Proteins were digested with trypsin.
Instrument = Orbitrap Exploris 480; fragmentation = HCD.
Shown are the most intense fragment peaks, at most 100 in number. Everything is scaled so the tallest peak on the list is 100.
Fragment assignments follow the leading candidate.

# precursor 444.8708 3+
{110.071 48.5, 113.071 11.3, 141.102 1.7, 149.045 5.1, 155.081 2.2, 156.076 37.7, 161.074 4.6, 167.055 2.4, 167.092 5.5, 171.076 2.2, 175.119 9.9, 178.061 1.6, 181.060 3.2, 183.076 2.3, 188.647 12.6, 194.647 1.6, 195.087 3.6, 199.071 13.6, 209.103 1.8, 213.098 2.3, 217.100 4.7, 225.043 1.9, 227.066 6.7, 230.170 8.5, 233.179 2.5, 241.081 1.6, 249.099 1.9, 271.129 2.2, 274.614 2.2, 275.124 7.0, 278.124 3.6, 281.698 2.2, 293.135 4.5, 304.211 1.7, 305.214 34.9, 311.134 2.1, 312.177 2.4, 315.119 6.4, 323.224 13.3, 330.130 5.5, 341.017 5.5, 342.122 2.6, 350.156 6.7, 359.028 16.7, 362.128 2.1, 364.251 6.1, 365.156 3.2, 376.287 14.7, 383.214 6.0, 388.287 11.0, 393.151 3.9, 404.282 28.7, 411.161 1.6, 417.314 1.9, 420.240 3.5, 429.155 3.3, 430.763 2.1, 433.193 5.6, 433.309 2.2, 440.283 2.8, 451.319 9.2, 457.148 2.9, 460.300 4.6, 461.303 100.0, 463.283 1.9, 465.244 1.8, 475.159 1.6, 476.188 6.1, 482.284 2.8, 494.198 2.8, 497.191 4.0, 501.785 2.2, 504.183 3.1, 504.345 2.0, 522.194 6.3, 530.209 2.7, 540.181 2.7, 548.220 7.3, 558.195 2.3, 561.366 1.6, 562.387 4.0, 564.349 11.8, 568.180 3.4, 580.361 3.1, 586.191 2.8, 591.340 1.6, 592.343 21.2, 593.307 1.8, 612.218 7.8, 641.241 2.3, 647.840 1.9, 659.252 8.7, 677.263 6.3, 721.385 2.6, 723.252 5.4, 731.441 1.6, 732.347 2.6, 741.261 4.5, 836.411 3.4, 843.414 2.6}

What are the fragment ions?
110.071 [H immonium]; 156.076 [y1]; 167.092 [int(GH-CO)]; 195.087 [int(GH)]; 217.100 [y4-CH4SO 2+]; 249.099 [y4 2+]; 275.124 [y2-H2O]; 293.135 [y2]; 305.214 [whole tag]; 342.122 [int(M[Oxidation]GH)]; 350.156 [y3]; 362.128 [y6-H2O 2+]; 376.287 [a1]; 404.282 [b1]; 433.193 [y4-CH4SO]; 433.309 [a2]; 457.148 [int(DM[Oxidation]GH)]; 461.303 [b2]; 497.191 [y4]; 548.220 [y5-CH4SO]; 564.349 [a3]; 592.343 [b3]; 612.218 [y5]; 677.263 [y6-CH4SO]; 721.385 [b4]; 723.252 [y6-H2O]; 741.261 [y6]; 836.411 [b5]

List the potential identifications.
[TMTpro]-VGMEDM[Oxidation]GHH
Certainty: very high

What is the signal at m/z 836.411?
The ion b5 gives the peak at m/z 836.411; it corresponds to the first 5 residues (VGMED), charge 1+.